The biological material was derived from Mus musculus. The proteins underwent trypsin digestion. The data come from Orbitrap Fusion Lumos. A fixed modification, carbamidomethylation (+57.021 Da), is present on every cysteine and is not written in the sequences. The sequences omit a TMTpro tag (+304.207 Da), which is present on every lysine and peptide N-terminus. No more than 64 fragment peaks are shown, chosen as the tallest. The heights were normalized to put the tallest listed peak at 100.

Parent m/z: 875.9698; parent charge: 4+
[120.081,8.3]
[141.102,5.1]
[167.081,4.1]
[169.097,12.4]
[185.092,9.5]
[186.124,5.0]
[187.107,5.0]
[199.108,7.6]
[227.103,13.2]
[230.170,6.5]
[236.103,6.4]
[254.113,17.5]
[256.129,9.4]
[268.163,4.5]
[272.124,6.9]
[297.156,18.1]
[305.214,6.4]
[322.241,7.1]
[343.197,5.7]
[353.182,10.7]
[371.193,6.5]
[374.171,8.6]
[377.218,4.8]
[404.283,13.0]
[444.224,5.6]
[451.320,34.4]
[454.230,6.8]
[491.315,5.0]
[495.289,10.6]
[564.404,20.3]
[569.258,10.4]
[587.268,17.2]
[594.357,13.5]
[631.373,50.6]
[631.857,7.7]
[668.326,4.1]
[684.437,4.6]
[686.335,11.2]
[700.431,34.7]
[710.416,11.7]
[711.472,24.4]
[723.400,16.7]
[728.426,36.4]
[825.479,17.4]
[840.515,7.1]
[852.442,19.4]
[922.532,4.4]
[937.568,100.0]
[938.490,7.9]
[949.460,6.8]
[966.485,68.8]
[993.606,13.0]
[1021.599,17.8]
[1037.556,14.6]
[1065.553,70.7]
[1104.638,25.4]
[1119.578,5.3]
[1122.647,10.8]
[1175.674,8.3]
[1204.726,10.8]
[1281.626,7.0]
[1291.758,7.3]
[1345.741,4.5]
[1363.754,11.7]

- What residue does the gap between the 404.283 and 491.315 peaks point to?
  Gap of 87.032 observed, consistent with residue mass 87.032 for serine (S).

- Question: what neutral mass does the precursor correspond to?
  Subtract 1.00728 from the m/z and multiply the result by 4: 3499.850 Da.

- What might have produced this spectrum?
  VSAS(ph)PPPVTASTPAQFTSVSPAVPEFLK (prob. 98%)

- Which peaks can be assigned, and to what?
  120.081 [imm F], 256.129 [internal SPA], 268.163 [internal PAV], 297.156 [internal PAQ], 305.214 [whole tag], 371.193 [internal SVSP], 374.171 [internal PEF], 404.283 [b1], 444.224 [internal PAQF], 451.320 [y1], 491.315 [b2], 564.404 [y2], 594.357 [y8-NH3 2+], 631.373 [b4-H3PO4], 711.472 [y3], 728.426 [b5-H3PO4], 825.479 [b6-H3PO4], 840.515 [y4], 922.532 [b7-H3PO4], 937.568 [y5], 1021.599 [b8-H3PO4], 1119.578 [b8], 1122.647 [b9-H3PO4], 1204.726 [y8], 1291.758 [y9]